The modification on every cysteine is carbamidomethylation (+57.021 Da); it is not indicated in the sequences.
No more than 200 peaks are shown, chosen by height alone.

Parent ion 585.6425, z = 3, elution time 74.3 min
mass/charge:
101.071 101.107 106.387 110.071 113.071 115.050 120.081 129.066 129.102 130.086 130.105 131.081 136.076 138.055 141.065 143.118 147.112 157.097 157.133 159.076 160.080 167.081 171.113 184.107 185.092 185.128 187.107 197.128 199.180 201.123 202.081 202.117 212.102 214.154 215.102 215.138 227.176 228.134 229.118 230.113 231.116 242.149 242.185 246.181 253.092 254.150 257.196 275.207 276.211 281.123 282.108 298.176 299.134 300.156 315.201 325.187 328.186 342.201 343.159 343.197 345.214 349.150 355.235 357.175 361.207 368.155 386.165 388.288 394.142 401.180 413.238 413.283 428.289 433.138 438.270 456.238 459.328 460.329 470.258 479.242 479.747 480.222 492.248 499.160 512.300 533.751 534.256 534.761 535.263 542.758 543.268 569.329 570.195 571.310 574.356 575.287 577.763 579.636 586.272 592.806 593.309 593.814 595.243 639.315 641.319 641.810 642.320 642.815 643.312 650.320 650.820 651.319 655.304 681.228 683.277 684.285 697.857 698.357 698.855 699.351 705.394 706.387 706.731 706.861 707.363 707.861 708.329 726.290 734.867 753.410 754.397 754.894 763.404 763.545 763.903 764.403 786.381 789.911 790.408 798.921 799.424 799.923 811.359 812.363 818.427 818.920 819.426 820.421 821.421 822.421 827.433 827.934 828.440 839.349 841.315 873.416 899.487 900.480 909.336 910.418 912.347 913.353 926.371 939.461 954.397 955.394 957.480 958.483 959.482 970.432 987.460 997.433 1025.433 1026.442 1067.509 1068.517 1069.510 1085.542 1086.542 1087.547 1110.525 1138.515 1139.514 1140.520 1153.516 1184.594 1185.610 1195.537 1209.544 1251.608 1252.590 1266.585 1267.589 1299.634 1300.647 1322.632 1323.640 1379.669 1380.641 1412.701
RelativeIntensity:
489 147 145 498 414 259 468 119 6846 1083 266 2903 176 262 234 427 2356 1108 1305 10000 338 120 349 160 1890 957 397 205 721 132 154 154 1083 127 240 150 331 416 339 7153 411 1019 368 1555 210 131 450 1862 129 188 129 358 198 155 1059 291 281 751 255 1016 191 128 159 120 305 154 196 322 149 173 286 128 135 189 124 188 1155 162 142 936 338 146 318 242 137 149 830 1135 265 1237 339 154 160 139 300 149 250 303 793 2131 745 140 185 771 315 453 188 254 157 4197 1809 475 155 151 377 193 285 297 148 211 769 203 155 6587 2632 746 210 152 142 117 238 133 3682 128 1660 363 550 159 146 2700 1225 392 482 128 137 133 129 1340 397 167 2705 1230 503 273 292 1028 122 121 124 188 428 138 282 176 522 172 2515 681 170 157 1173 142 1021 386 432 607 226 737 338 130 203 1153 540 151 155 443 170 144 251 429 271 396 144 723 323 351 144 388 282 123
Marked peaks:
y1 +K: 147.11
y2 +K: 275.21
y3 +L: 388.29
y4 +A: 459.33
y5 +D: 574.36
y6 +M: 705.39
y7 +D: 820.42
y8 +H: 957.48
y8++: 479.24
y9 +Q: 1085.54
y9++: 543.27
y10++ +V: 592.81
y11 +D: 1299.63
y11++: 650.32
y12++ +L: 706.86
y13++ +L: 763.40
y14++ +A: 798.92
y15++ +G: 827.43
b2 +TG: 159.08
b3 +A: 230.11
b4 +L: 343.20
b6 +LD: 571.31
y1-H2O: 129.10
y1-NH3: 130.09
y2-H2O: 257.20
y8-H2O: 939.46
y9-NH3: 1068.52
y9-NH3++: 534.76
y11-H2O++: 641.32
y11-NH3++: 641.81
y12-H2O++: 697.86
y13-H2O++: 754.40
y14-H2O++: 789.91
y15-H2O++: 818.43
b2-H2O: 141.07
b3-H2O: 212.10
b4-H2O: 325.19
b5-H2O: 438.27
a2: 131.08
a3: 202.12
a4: 315.20
parent-H2O+++: 579.64
internal-GA: 129.07
internal-AL-CO: 157.13
internal-AL: 185.13
internal-DV-CO: 187.11
internal-LL-CO: 199.18
internal-LD-CO: 201.12
internal-DV: 215.10
internal-LL: 227.18
internal-VQ: 228.13
internal-LD: 229.12
internal-GAL: 242.15
internal-LK: 242.19
internal-HD: 253.09
internal-DAL: 300.16
internal-LDV: 328.19
internal-LLD: 342.20
internal-DVQ: 343.16
internal-GALL: 355.24
internal-ALLD: 413.24
internal-DMDA: 433.14
internal-DVQH: 480.22
internal-HDMD: 499.16
Imm-Q: 101.07
Imm-K: 101.11
Imm-H: 110.07
y1-H2O isotope: 130.11
b2 isotope: 160.08
b3 isotope: 231.12
y2 isotope: 276.21
y4 isotope: 460.33
y8++ isotope: 479.75
y9-NH3++ isotope: 535.26
y10++ isotope: 593.31
y10++ 2nd isotope: 593.81
y11++ isotope: 650.82
y11++ 2nd isotope: 651.32
y12-H2O++ isotope: 698.36
y12-H2O++ 2nd isotope: 698.86
y12-H2O++ 3rd isotope: 699.35
y12++ isotope: 707.36
y12++ 2nd isotope: 707.86
y13-H2O++ isotope: 754.89
y13++ isotope: 763.90
y13++ 2nd isotope: 764.40
y14-H2O++ isotope: 790.41
y14++ isotope: 799.42
y14++ 2nd isotope: 799.92
y7 isotope: 821.42
y7 2nd isotope: 822.42
y15++ isotope: 827.93
y15++ 2nd isotope: 828.44
y8 isotope: 958.48
y8 2nd isotope: 959.48
y9 isotope: 1086.54
y9 2nd isotope: 1087.55
y11 isotope: 1300.65
Shortlist: {"TGALLDVQHDMDALKK": "99%"}
Mods: none
Elemental formula: C75H127N21O25S
Intensity explained: 75%
Observed mass: 1753.906 Da
Residues whose order the peaks leave open: none

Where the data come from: The sample was prepared from Marchantia polymorpha. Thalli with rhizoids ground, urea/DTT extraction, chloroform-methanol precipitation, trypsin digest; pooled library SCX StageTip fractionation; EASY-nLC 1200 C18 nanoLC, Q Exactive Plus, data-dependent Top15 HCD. Sample conditions: run type: fraction series; material: thallus with rhizoids; pooled conditions: Tak-1, Tak-2, Mpfer-1, Mpmri-1; extract: strong cation exchange fractionation; fraction: SCX fraction 8. Protease for the digest: trypsin. Fragmentation: HCD; instrument: Q Exactive Plus.